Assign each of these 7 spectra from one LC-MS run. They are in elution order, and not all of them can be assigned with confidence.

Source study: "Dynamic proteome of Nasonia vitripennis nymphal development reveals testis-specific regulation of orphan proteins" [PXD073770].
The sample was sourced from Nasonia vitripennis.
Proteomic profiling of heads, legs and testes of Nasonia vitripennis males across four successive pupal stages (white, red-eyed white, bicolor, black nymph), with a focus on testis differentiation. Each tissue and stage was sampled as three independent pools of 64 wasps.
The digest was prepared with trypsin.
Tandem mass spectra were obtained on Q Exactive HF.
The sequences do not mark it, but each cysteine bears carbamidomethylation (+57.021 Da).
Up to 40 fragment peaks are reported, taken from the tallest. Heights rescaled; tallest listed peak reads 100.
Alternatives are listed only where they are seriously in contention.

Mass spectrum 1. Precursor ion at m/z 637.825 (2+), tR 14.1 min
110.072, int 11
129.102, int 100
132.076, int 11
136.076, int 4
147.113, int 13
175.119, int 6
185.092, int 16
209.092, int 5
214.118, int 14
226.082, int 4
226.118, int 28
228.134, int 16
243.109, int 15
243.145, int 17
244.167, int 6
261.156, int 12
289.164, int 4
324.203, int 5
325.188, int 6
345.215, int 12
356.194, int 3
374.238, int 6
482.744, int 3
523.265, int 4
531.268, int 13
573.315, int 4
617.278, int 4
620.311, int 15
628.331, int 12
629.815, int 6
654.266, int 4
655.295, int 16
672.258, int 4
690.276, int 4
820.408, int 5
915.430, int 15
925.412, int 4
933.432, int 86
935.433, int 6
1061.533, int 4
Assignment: VNKPSSEMGTPK
Est. probability: 90%
Alternative assignments: none close
Elemental formula: C53H91N15O19S; Cleavages seen: 5 of 11
Assignments: 129.102 [y1-H2O]; 147.113 [y1]; 214.118 [b2]; 244.167 [y2]; 324.203 [b3-H2O]; 325.188 [b3-NH3]; 345.215 [y3]; 531.268 [y10^2+]; 915.430 [y9-H2O]; 933.432 [y9]; 1061.533 [y10]

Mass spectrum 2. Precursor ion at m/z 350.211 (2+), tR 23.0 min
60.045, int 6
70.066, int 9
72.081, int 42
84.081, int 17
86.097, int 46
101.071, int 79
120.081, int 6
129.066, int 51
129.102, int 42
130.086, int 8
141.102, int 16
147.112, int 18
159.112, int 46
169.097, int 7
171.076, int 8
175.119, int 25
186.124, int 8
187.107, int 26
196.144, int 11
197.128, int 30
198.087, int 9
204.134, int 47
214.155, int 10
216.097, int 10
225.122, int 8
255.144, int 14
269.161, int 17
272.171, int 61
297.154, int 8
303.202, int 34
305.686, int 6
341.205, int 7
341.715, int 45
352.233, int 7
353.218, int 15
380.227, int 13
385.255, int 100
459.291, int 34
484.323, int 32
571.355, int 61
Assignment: GASVIPR
Est. probability: 99%
Alternative assignments: none close
Elemental formula: C30H54N10O9; Cleavages seen: 5 of 6
Assignments: 60.045 [imm S]; 70.066 [imm P]; 72.081 [imm V]; 86.097 [imm L/I]; 101.071 [a2]; 129.066 [b2]; 159.112 [internal-SV-CO]; 169.097 [internal-SV-H2O]; 175.119 [y1]; 187.107 [internal-SV]; 198.087 [b3-H2O]; 216.097 [b3]; 255.144 [y2-NH3]; 272.171 [y2]; 297.154 [b4-H2O]; 341.205 [precursor-H2O^2+]; 385.255 [y3]; 484.323 [y4]; 571.355 [y5]

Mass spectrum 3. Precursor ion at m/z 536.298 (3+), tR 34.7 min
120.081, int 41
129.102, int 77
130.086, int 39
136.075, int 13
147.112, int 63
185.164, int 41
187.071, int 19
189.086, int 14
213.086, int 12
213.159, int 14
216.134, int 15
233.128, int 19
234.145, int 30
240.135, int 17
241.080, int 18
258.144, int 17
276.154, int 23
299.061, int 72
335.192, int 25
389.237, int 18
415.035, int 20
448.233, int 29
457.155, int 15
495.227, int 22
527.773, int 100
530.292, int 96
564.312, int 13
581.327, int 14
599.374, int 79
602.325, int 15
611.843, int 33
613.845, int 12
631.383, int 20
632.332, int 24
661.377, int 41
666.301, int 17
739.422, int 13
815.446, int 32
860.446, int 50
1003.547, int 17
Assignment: EGVVKREDLFVTSK
Est. probability: 99%
Alternative assignments: none close
Elemental formula: C71H119N19O23; Cleavages seen: 8 of 13
Assignments: 120.081 [imm F]; 129.102 [y1-H2O]; 130.086 [y1-NH3]; 147.112 [y1]; 187.071 [b2]; 216.134 [y2-H2O]; 234.145 [y2]; 258.144 [a3]; 335.192 [y3]; 448.233 [b8-H2O^2+]; 530.292 [precursor-H2O^3+]; 581.327 [y5]; 611.843 [y10^2+]; 661.377 [y11^2+]; 739.422 [y13^2+]

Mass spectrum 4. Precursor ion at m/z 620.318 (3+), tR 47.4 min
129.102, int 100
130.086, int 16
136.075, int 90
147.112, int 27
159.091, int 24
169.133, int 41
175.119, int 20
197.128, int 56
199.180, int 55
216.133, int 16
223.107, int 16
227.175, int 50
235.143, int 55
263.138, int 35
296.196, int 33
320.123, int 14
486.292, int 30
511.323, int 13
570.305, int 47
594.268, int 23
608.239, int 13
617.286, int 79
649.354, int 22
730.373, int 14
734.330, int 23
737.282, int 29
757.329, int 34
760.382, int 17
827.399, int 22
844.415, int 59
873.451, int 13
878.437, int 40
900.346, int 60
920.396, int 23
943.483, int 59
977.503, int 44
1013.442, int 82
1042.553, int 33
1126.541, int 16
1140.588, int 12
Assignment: SKQFIEIWDNQHVSK
Est. probability: 60%
Alternative assignments: none close
Assignments: 129.102 [y1-H2O]; 130.086 [y1-NH3]; 147.112 [y1]; 159.091 [imm W]; 216.133 [b2]; 827.399 [y7]

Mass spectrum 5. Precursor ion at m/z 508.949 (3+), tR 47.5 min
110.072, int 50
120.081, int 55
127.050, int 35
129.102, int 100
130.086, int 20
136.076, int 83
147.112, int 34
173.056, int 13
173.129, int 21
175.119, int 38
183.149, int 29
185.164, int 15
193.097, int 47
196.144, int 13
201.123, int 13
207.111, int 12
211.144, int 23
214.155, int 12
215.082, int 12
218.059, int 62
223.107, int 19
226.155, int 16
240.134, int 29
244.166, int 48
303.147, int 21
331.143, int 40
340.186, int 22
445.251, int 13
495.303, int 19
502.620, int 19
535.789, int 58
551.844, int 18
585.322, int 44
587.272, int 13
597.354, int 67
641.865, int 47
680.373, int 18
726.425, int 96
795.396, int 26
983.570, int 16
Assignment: GDSYLSTVNKVTIK
Est. probability: 90%
Alternative assignments: CGIPLEKPALGVNR as its M+1 isotope [5%]
The evidence is split between these peptides.
Elemental formula: C67H113N17O23; Cleavages seen: 4 of 13
Assignments, taking the likeliest candidate: 129.102 [y1-H2O]; 130.086 [y1-NH3]; 136.076 [imm Y]; 147.112 [y1]; 173.056 [b2]; 495.303 [y9^2+]; 551.844 [y10^2+]

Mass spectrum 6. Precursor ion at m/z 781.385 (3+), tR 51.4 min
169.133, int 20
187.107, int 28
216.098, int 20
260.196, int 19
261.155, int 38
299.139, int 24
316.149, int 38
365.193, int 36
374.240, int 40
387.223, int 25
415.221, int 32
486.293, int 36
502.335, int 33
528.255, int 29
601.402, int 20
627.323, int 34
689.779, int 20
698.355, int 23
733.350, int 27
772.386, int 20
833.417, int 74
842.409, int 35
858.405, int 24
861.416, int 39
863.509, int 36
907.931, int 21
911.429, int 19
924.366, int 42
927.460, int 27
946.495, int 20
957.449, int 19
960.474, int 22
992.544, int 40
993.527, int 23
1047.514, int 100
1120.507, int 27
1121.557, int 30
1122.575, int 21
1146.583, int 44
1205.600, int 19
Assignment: LNHYVAGSYDTEEDFVKLNK
Est. probability: 99%
Alternative assignments: none close
Elemental formula: C105H156N26O35; Cleavages seen: 12 of 19
Assignments: 216.098 [internal-AGS]; 261.155 [y2]; 365.193 [b3]; 374.240 [y3]; 502.335 [y4]; 528.255 [b4]; 601.402 [y5]; 627.323 [b5]; 698.355 [b6]; 842.409 [b8]; 858.405 [y15^2+]; 863.509 [y7]; 907.931 [y16^2+]; 992.544 [y8]; 1120.507 [b10]; 1205.600 [y10-NH3]
Probable second peptide in the scan: LSDVVSVQSCPEIK/2 at m/z 780.89, with 260.196 [y2]; 316.149 [b3]; 415.221 [b4]; 486.293 [y4]; 733.350 [y6]; 861.416 [y7]; 960.474 [y8]; 1047.514 [y9]; 1146.583 [y10]

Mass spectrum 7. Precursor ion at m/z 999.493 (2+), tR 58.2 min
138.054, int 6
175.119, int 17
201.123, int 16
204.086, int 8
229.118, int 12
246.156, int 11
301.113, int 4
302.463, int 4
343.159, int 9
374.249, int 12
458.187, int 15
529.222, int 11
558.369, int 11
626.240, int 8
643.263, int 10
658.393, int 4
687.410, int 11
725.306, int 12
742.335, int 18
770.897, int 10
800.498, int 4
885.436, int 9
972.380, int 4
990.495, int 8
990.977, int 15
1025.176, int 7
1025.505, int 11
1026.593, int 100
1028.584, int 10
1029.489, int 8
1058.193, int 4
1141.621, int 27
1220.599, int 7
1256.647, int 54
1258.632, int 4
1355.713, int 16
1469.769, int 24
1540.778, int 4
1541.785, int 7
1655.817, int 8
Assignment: DLNDANVDDPELEAIKAR
Est. probability: 99%
Alternative assignments: none close
Elemental formula: C83H136N24O33; Cleavages seen: 14 of 17
Assignments: 175.119 [y1]; 201.123 [a2]; 229.118 [b2]; 246.156 [y2]; 301.113 [internal-NDA]; 343.159 [b3]; 374.249 [y3]; 458.187 [b4]; 529.222 [b5]; 558.369 [y5]; 626.240 [b6-NH3]; 643.263 [b6]; 687.410 [y6]; 725.306 [b7-NH3]; 742.335 [b7]; 770.897 [y14^2+]; 800.498 [y7]; 885.436 [y16^2+]; 972.380 [b9]; 990.495 [precursor-H2O^2+]; 990.977 [precursor-NH3^2+]; 1026.593 [y9]; 1141.621 [y10]; 1256.647 [y11]; 1355.713 [y12]; 1469.769 [y13]; 1540.778 [y14]; 1541.785 [y14 iso1]; 1655.817 [y15]